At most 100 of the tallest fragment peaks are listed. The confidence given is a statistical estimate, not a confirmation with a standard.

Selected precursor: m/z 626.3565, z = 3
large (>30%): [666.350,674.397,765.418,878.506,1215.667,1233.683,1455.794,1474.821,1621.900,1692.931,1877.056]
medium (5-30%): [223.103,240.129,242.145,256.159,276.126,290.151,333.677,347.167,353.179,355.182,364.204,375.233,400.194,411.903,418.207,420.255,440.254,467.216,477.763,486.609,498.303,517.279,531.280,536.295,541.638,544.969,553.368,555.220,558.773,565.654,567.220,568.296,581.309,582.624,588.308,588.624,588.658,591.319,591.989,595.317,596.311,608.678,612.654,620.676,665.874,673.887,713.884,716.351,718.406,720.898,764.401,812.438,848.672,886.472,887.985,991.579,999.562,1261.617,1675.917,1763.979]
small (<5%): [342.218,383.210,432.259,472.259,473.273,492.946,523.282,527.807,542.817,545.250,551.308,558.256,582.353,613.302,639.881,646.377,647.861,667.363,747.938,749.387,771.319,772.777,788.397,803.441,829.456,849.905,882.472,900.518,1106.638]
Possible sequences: {"LAAFQIQNLIVAYKER": 0.99}
Modified residues: none | Chemical formula: C87H141N23O23 | Theoretical neutral mass: 1876.0571 Da | Precursor error: -5.0 ppm
Ion assignments: 1692.931 = y14; 1621.900 = y13; 765.418 = y6; 1233.683 = y10; 666.350 = y5; 1474.821 = y12; 1877.056 = prec; 1215.667 = y10-H2O; 878.506 = y7; 673.887 = y11^2+; 1763.979 = y15; 595.317 = y4; 886.472 = b8; 1675.917 = y14-NH3; 531.280 = b5; 256.159 = b3; 347.167 = int(AFQ); 991.579 = y8; 418.207 = int(AAFQ); 999.562 = b9; 333.677 = y5^2+; 620.676 = prec-NH3^3+; 588.658 = y15^3+; 432.259 = y3; 383.210 = y6^2+; 882.472 = y15^2+

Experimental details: The peptides come from proteins digested with trypsin.